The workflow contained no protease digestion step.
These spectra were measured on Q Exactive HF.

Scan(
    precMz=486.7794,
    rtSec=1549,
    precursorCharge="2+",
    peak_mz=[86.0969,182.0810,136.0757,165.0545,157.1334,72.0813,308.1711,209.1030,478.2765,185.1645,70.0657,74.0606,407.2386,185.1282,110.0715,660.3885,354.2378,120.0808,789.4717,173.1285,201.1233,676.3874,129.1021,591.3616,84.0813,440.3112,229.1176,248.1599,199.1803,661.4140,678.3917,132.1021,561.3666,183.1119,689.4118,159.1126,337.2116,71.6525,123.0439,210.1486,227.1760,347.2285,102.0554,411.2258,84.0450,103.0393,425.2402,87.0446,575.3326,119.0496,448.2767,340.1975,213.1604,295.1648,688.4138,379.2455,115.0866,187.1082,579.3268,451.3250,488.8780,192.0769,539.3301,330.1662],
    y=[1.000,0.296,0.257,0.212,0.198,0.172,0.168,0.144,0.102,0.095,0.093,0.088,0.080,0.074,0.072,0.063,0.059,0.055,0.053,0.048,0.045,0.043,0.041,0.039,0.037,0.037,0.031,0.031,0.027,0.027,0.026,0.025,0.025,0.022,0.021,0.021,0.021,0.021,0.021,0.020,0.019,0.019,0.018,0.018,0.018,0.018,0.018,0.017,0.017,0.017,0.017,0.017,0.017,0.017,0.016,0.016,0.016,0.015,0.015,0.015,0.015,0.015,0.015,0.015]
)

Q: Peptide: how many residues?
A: It has 9 residues.

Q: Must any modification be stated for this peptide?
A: No, there is none to report.

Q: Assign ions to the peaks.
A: 182.0810 (y1 +Y), 295.1648 (y2 +L), 209.1030 (b2 +AH), 308.1711 (b3 +V), 407.2386 (b4 +V), 478.2765 (b5 +A), 591.3616 (b6 +L), 678.3917 (b7 +S), 379.2455 (a4), 157.1334 (internal AL-CO), 173.1285 (internal LS-CO), 183.1119 (internal LS-H2O), 185.1282 (internal AL), 201.1233 (internal LS), 72.0813 (Imm-V), 86.0969 (Imm-L/I), 110.0715 (Imm-H), 136.0757 (Imm-Y)

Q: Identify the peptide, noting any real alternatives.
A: AHVVALSLY
Assignment confidence: 0.99

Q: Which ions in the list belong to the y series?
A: y1 and y2.

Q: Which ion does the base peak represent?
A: At m/z 86.0969 the ion is Imm-L/I, which denotes the immonium ion of leucine or isoleucine.

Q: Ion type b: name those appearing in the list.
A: b2, b3, b4, b5, b6 and b7.